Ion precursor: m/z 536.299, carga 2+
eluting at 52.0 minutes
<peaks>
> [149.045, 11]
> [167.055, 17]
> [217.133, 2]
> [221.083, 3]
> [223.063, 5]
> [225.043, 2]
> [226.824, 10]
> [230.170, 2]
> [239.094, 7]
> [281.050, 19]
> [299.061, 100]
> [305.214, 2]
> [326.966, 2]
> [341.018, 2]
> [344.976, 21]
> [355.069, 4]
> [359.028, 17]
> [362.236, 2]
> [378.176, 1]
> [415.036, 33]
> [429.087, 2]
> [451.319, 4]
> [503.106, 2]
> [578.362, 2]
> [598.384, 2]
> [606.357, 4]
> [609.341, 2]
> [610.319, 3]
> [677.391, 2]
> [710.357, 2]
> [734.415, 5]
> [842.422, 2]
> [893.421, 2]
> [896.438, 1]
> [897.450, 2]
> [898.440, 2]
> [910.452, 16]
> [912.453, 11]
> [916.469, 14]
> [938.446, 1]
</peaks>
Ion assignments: 710.357 y6; 362.236 b1; 606.357 b3; 677.391 b4; 734.415 b5; 378.176 y3-NH3; 578.362 a3; 305.214 whole tag
Shortlist: {"[TMTpro]-GPFAGYR": "very likely, 90%"}
PTMs: a TMTpro tag on the N-terminus | Chemical formula: C44[13C]7H75N11[15N]2O12 | Calculated monoisotopic mass: 1070.5834 Da | Share of listed intensity explained: 6% | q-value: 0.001 | Protein match: Vitamin B12-dependent ribonucleotide reductase (nrdJ, Q6MNP6) | Location: 496-502 | Organism: Bdellovibrio bacteriovorus | Neutral mass: 1070.583 Da | Order not shown by the fragments: P2-F3, Y6-R7

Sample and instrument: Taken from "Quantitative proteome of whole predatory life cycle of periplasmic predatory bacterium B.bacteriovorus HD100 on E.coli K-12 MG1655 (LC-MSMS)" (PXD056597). Derived from Bdellovibrio bacteriovorus HD100. Sample details: strain: HD100 and K-12 MG1655; material: cell pellet; genotype: wild type; medium: Ca/HEPES buffer. Protein cleavage by trypsin. Instrument = Orbitrap Fusion Lumos.